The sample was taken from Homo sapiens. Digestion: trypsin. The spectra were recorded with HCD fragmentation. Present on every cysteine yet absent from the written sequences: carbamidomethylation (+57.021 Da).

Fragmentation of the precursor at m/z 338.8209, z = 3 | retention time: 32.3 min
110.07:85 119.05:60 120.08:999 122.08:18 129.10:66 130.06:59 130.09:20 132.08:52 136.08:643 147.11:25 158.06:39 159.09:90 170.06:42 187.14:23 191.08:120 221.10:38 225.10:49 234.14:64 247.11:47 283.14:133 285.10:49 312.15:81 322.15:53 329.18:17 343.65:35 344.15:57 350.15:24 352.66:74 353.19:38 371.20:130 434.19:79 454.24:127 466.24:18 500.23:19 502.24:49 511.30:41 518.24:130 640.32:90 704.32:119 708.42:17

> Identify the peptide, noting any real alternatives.
FYWM(ox)HSK
Match confidence: confident, 99%
Next best: -

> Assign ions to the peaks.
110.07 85 Imm-H
119.05 60 unassigned
120.08 999 Imm-F
122.08 18 unassigned
129.10 66 y1-H2O
130.06 59 unassigned
130.09 20 y1-NH3
132.08 52 unassigned
136.08 643 Imm-Y
147.11 25 y1
158.06 39 unassigned
159.09 90 Imm-W
170.06 42 unassigned
187.14 23 unassigned
191.08 120 unassigned
221.10 38 unassigned
225.10 49 internal HS
234.14 64 y2
247.11 47 unassigned
283.14 133 a2
285.10 49 internal M(ox)H
312.15 81 unassigned
322.15 53 internal YW-CO
329.18 17 unassigned
343.65 35 y5-H2O++
344.15 57 y5-NH3++
350.15 24 internal YW
352.66 74 y5++
353.19 38 y3-H2O
371.20 130 y3
434.19 79 y6++
454.24 127 y4-CH4SO
466.24 18 unassigned
500.23 19 y4-H2O
502.24 49 unassigned
511.30 41 unassigned
518.24 130 y4
640.32 90 y5-CH4SO
704.32 119 y5
708.42 17 unassigned

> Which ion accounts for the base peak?
m/z 120.08 is assigned as Imm-F, that is, the immonium ion of phenylalanine.

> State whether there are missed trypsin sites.
No missed sites.

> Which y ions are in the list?
y1, y2, y3, y4, y5 and y6.

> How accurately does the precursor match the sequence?
The expected m/z is 338.8216, making the error -2.0 ppm.